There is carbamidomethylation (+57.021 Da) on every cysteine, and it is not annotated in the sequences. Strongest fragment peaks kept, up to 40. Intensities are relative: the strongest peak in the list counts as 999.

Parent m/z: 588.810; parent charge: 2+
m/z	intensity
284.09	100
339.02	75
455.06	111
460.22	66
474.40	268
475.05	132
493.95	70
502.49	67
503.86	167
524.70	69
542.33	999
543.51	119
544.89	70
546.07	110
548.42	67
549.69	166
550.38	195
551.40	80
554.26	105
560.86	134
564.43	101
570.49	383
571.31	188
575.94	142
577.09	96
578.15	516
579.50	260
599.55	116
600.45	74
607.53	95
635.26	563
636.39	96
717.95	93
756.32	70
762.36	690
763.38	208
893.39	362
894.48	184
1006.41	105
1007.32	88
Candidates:
1) GILMYGPPGSGK | 0.90
Molecular formula: C53H85N13O15S
Calculated monoisotopic mass: 1175.6009 Da
Share of listed intensity explained: 57%
Cleavages seen: 5 of 11
Source protein: Valosin-containing protein homolog (Tb10.70.1190, Q38B27)
Residues: 229-240
Observed mass: 1175.605 Da
Interpreted peaks:
y_6 542.33
y_8 762.36
b_6 635.26
b_5 578.15
y_9 893.39
y_8 iso1 763.38
a_5 550.38
y_9 iso1 894.48
y_10^2 503.86
y_6 iso1 543.51
y_10 1006.41
b_3 284.09
b_6 iso1 636.39

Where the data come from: The biological source of the sample is Trypanosoma brucei. Experimental condition: material: cell lysate; treatment: affinity pull-down with TbUMSBP2 bait; extract: high-salt eluate, SDS-PAGE gel band, tryptic digest. The protease used was trypsin. Precursors were fragmented using CID; instrument: LTQ Orbitrap. MS2 resolution: low (0.5 m/z tolerance).